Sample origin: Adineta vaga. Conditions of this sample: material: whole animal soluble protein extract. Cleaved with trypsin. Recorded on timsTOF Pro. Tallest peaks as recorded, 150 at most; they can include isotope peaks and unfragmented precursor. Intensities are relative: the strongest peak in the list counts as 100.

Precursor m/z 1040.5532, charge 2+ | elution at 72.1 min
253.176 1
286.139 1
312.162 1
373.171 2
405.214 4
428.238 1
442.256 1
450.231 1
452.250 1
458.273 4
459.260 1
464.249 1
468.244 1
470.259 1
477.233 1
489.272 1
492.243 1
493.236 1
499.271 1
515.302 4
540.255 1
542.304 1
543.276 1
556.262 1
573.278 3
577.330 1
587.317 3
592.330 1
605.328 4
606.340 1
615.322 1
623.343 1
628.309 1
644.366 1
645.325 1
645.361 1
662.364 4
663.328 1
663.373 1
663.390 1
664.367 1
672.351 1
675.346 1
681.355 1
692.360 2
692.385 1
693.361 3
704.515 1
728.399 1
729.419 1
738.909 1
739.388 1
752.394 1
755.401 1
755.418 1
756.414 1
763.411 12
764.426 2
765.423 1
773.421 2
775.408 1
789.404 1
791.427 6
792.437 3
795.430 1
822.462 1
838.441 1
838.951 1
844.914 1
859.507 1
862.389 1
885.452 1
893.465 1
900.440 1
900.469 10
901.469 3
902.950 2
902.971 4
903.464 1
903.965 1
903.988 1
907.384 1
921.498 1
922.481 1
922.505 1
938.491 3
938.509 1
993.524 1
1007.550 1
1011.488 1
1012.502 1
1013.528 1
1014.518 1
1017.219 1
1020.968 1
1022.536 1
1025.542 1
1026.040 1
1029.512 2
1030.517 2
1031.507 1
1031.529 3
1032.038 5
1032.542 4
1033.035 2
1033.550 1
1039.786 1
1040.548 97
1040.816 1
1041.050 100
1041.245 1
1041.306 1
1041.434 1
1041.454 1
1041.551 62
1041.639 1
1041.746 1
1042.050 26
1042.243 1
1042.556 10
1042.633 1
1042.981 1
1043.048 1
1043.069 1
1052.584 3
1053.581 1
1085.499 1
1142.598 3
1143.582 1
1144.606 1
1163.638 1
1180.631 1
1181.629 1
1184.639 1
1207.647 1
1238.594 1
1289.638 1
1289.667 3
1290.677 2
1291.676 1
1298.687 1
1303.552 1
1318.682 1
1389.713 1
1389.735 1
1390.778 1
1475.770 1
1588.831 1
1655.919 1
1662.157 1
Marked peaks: b_3 = 405.214, y_4 = 458.273, a_4 = 464.249, VFLE internal = 489.272, b_4 = 492.243, y_5 = 515.302, b_5-H2O = 587.317, b_5 = 605.328, y_11 2+ = 645.325, y_6 = 662.364, y_6 isotope = 663.373, a_6 = 664.367, b_6-NH3 = 675.346, b_6 = 692.360, y_7 = 763.411, b_7-H2O = 773.421, b_7 = 791.427, b_7 isotope = 792.437, y_15 2+ = 838.441, y_8 = 900.469, y_8 isotope = 901.469, y_16 2+ = 902.971, b_8 = 938.491, y_9-H2O = 1011.488, y_9 = 1029.512, y_9 isotope = 1030.517, precursor-H2O 2+ = 1031.529, precursor-NH3 2+ = 1032.038, precursor-NH3 2+ isotope = 1032.542, precursor-NH3 2+ 2nd isotope = 1033.035, precursor 2+ = 1040.548, precursor 2+ isotope = 1041.050, y_10 = 1142.598, b_10 = 1180.631, b_10 isotope = 1181.629, y_11 = 1289.667, y_11 isotope = 1290.677, y_11 2nd isotope = 1291.676, y_13 = 1475.770, y_14 = 1588.831
Suggested sequence: FKESLSVFLEHTFGPSVR
Estimated confidence: near certain, 99%
Modified residues: none
Theoretical neutral mass: 2079.0789 Da
Mass error: +6.2 ppm
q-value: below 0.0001
Neutral mass: 2079.092 Da
Residues the ladder does not order: F1-K2, P15-R18